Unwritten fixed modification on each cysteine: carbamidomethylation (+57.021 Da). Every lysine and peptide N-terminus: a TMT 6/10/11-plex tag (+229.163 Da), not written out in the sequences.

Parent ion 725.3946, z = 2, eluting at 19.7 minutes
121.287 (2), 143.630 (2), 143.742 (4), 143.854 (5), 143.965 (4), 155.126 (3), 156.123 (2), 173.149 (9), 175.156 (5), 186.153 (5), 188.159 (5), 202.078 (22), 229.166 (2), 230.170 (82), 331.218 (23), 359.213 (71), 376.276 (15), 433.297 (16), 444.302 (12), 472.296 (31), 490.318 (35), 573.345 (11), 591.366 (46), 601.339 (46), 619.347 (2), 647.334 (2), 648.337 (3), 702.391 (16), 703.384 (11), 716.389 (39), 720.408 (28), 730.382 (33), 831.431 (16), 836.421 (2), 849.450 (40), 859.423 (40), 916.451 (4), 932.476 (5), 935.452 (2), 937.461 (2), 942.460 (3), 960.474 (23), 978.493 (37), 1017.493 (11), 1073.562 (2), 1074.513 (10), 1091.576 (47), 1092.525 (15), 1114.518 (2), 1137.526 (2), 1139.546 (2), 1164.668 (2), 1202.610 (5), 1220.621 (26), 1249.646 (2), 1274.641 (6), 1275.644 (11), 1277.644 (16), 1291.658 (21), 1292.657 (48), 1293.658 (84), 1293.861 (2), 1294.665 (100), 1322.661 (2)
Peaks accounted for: 230.170 -> tag ion, 331.218 -> a1+, 359.213 -> b1+, 376.276 -> y1+, 433.297 -> y2+, 444.302 -> a2+, 472.296 -> b2+, 490.318 -> y3+, 573.345 -> a3+, 591.366 -> y4+, 601.339 -> b3+, 702.391 -> y5-H2O+, 703.384 -> y5-NH3+, 716.389 -> parent-H2O++, 720.408 -> y5+, 730.382 -> b4+, 831.431 -> a5+, 849.450 -> y6+, 859.423 -> b5+, 932.476 -> a6+, 942.460 -> b6-H2O+, 960.474 -> b6+, 978.493 -> y7+, 1017.493 -> b7+, 1073.562 -> y8-H2O+, 1074.513 -> b8+, 1091.576 -> y8+
Suggested sequence: ELEEETGGK
Probability correct: 0.99
Chemical formula: C56[13C]8H106N12[15N]2O23
Bond coverage: 8 of 8
Order not shown by the fragments: none

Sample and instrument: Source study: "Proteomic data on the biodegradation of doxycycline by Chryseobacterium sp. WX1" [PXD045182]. The sample originates from Chryseobacterium sp. P567. The sample: strain: WX1; material: cells; time: 24 h; medium: doxycycline degradation medium. enzyme=trypsin. Which instrument and fragmentation? Orbitrap Exploris 480 and HCD.